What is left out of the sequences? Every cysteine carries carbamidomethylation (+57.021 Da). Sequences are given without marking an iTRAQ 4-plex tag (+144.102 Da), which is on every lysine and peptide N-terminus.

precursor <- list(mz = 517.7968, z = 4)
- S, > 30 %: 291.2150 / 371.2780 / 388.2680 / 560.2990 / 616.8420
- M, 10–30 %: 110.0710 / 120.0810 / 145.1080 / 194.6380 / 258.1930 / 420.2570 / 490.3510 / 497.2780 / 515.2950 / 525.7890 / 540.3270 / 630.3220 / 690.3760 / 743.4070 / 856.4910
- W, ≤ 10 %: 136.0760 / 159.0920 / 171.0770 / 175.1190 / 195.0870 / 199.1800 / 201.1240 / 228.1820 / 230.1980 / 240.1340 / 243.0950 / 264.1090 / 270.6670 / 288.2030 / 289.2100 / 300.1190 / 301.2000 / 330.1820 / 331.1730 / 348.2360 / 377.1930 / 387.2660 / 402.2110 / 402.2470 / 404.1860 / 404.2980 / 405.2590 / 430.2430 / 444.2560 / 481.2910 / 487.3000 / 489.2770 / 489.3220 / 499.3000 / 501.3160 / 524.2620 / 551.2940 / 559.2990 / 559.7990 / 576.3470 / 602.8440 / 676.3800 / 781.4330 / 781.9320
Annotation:
ion	m/z
y1+ +K	291.22
y2+ +P	388.27
y2++	194.64
y4+ +ST	576.35
b2+ +GE	331.17
b3+ +A	402.21
b4+ +L	515.30
b5+ +D	630.32
b6+ +L	743.41
b7+ +L	856.49
b8++ +H	497.28
b9++ +G	525.79
b10++ +S(-18.01)	560.30
b11++ +L	616.84
b12++ +F	690.38
b10-H2O++	551.29
b14-H2O++	781.43
a4+	487.30
internal-HG	195.09
internal-LS	201.12
internal-GS(-18.01)L	240.13
internal-HGS(-18.01)	264.11
internal-S(-18.01)LF	330.18
internal-LHGS(-18.01)	377.19
immonium H	110.07
immonium F	120.08
intact tag	145.11
b14-H2O++ M+1	781.93
Candidate: GEALDLLHGS(-18.01)LFLSTPK [probable, 90%]
Modifications: dehydration on S10
Formula: C90[13C]6H154N22[15N]2O26
Theoretical neutral mass: 2067.1608 Da
Error: -1.3 ppm
Intensity explained: 69%
Backbone bonds with an ion: 14 of 16
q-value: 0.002
Source protein: L-lactate dehydrogenase C chain (Ldhc, P00342)
Residues: 60-76
Precursor neutral mass: 2067.158 Da
Order not fixed by the main ion series: G1-E2, S14-T15

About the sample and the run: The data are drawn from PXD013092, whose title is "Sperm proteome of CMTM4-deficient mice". Taxon: Mus musculus. Protein digestion was performed with trypsin. The instrument used was Q Exactive.